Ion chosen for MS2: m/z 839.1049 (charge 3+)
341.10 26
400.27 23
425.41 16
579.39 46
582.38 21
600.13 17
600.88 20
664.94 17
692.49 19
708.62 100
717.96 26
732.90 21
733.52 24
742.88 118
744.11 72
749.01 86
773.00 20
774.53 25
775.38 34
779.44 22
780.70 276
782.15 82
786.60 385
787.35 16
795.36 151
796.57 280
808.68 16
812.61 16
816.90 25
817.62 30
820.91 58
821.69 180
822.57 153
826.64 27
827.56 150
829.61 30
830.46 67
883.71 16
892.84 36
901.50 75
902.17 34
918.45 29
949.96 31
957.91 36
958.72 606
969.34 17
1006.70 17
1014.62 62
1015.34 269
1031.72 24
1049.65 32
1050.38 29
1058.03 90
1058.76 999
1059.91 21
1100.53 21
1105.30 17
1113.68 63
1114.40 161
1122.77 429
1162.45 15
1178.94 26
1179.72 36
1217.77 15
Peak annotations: 579.39 y5, 826.64 y7 +K(+6)L, 600.88 y11²⁺, 708.62 y13²⁺ +SQ, 901.50 y16²⁺ +EWA, 958.72 y17²⁺ +N, 1015.34 y18²⁺ +I, 1058.76 y19²⁺ +S, 1122.77 y20²⁺ +Q, 749.01 y20³⁺, 786.60 y21³⁺ +L, 400.27 b4, 1100.53 b10, 816.90 b15²⁺, 742.88 y20-H2O³⁺, 582.38 b6-H2O
Best match: SALQSINEWASQTTDGK(+6)LPEVTK(+6)
Probability: 99%
Modified residues: a heavy SILAC label on K17 and a heavy SILAC label on K23 | Theoretical neutral mass: 2514.3005 Da | Intensity explained: 55% | Bond coverage: 11 of 22 | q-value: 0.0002 | Residues whose order the peaks leave open: S1-A2, E8-A10, S11-Q12, T13-D15, K17-L18, P19-K23

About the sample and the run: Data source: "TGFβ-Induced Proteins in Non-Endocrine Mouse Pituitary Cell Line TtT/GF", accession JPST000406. The sample material stems from Mus musculus. Recorded for this sample: strain: TtT/GF; material: cultured cells; silac mix: vehicle (light) and TGFβ (heavy); fraction: fraction 5. The digesting enzyme was trypsin. MS/MS acquired on LTQ Orbitrap. The fragment scans are low resolution (about ±0.5 m/z).